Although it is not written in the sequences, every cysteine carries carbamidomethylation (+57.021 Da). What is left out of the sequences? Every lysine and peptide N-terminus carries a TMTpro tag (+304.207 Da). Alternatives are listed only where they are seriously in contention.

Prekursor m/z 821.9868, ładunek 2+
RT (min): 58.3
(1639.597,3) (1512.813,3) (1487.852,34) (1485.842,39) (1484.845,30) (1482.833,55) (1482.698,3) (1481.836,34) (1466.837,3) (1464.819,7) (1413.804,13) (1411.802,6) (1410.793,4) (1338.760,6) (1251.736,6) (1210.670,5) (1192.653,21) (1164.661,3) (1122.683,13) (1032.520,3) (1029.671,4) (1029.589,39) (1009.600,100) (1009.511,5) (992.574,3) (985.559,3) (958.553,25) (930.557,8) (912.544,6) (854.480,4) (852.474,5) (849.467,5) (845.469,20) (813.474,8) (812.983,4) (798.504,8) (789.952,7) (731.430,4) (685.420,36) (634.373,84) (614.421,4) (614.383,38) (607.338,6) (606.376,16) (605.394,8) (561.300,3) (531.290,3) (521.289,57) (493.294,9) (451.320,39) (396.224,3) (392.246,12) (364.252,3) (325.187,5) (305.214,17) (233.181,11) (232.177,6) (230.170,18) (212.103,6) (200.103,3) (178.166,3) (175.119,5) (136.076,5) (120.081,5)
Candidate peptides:
1. SELPNLAYK | confident
Elemental formula: C63[13C]14H125N13[15N]4O21; Calculated monoisotopic mass: 1641.9587 Da; Mass error: +0.2 ppm; Share of listed intensity explained: 63%; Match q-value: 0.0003; From protein: Palmitoyl-protein thioesterase ABHD10, mitochondrial (Abhd10, Q6PE15); Residues: 52-60; Neutral mass: 1641.959 Da; Order taken from the database: none
Peak labels:
(1639.597,3) [unassigned] (1512.813,3) [unassigned] (1487.852,34) [unassigned] (1485.842,39) [unassigned] (1484.845,30) [unassigned] (1482.833,55) [unassigned] (1482.698,3) [unassigned] (1481.836,34) [unassigned] (1466.837,3) [unassigned] (1464.819,7) [unassigned] (1413.804,13) [unassigned] (1411.802,6) [unassigned] (1410.793,4) [unassigned] (1338.760,6) [unassigned] (1251.736,6) [y_8] (1210.670,5) [unassigned] (1192.653,21) [b_8] (1164.661,3) [a_8] (1122.683,13) [y_7] (1032.520,3) [unassigned] (1029.671,4) [unassigned] (1029.589,39) [b_7] (1009.600,100) [y_6] (1009.511,5) [unassigned] (992.574,3) [y_6-NH3] (985.559,3) [unassigned] (958.553,25) [b_6] (930.557,8) [a_6] (912.544,6) [y_5] (854.480,4) [unassigned] (852.474,5) [unassigned] (849.467,5) [unassigned] (845.469,20) [b_5] (813.474,8) [prec-NH3^2] (812.983,4) [prec-H2O^2] (798.504,8) [y_4] (789.952,7) [unassigned] (731.430,4) [b_4] (685.420,36) [y_3] (634.373,84) [b_3] (614.421,4) [unassigned] (614.383,38) [y_2] (607.338,6) [unassigned] (606.376,16) [a_3] (605.394,8) [unassigned] (561.300,3) [unassigned] (531.290,3) [unassigned] (521.289,57) [b_2] (493.294,9) [a_2] (451.320,39) [y_1] (396.224,3) [internal PNLA] (392.246,12) [b_1] (364.252,3) [a_1] (325.187,5) [internal LPN] (305.214,17) [whole tag] (233.181,11) [unassigned] (232.177,6) [unassigned] (230.170,18) [unassigned] (212.103,6) [internal PN] (200.103,3) [unassigned] (178.166,3) [unassigned] (175.119,5) [unassigned] (136.076,5) [imm Y] (120.081,5) [unassigned]

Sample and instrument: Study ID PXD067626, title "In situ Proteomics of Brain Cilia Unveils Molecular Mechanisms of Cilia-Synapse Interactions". Species: Mus musculus. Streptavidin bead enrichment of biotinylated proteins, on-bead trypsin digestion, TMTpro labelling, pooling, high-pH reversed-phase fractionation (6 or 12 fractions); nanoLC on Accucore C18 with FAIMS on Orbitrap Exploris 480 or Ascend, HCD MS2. Sample details: extract: streptavidin-enriched biotinylated proteins; fraction: fraction 7. Digestion protease: trypsin. The fragmentation method was HCD.